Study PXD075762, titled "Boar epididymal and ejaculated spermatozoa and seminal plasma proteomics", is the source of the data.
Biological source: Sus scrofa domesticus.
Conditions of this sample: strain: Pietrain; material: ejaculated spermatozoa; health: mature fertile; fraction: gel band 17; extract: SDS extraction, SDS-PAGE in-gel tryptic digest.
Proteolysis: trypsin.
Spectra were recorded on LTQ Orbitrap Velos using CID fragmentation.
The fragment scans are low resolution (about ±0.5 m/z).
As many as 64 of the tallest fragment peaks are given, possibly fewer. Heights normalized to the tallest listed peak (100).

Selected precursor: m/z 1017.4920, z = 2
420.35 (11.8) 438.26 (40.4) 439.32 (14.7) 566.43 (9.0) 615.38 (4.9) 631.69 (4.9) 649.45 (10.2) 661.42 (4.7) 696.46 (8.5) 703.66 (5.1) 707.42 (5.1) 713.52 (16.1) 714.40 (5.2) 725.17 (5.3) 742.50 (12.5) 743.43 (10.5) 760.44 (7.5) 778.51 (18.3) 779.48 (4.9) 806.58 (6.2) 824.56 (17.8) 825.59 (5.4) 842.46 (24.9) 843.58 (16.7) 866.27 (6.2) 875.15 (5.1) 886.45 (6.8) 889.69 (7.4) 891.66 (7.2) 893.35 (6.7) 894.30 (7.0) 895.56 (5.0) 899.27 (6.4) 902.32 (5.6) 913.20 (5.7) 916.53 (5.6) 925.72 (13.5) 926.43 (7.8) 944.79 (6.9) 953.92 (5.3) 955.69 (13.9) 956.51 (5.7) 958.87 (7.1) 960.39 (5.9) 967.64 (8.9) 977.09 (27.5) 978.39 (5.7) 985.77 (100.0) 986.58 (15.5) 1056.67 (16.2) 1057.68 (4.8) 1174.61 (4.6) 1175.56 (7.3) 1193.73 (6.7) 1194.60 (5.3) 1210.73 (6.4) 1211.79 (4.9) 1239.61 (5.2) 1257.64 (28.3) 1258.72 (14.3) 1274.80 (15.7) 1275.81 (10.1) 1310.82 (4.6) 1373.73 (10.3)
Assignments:
m/z 438.26: y4
m/z 566.43: y5
m/z 713.52: y6
m/z 842.46: y7
m/z 955.69: y8
m/z 1056.67: y9
m/z 1274.80: y10
m/z 1373.73: y11
m/z 875.15: y14++
m/z 925.72: y15++
m/z 661.42: b6
m/z 760.44: b7
m/z 978.39: b8
m/z 420.35: y4-H2O
m/z 696.46: y6-NH3
m/z 1257.64: y10-NH3
m/z 742.50: b7-H2O
m/z 960.39: b8-H2O
m/z 1174.61: b10-H2O
m/z 1175.56: b10-NH3
m/z 824.56: y13++ or y7-H2O
m/z 439.32: y4 13C
m/z 714.40: y6 13C
m/z 843.58: y7 13C
m/z 956.51: y8 13C
m/z 1057.68: y9 13C
m/z 1258.72: y10-NH3 13C
m/z 1275.81: y10 13C
Call: ALTTNC[+57.0215]VW[+31.9898]TIEM[+15.9949]KPGHK (90%)
Modified residues: carbamidomethylation on C6, dioxidation on W8 and oxidation on M12
Mass error: -0.8 ppm
Matched intensity: 49%
Backbone bonds with an ion: 10 of 16
Residues the ladder does not order: A1-L2, T4-C6, P14-K17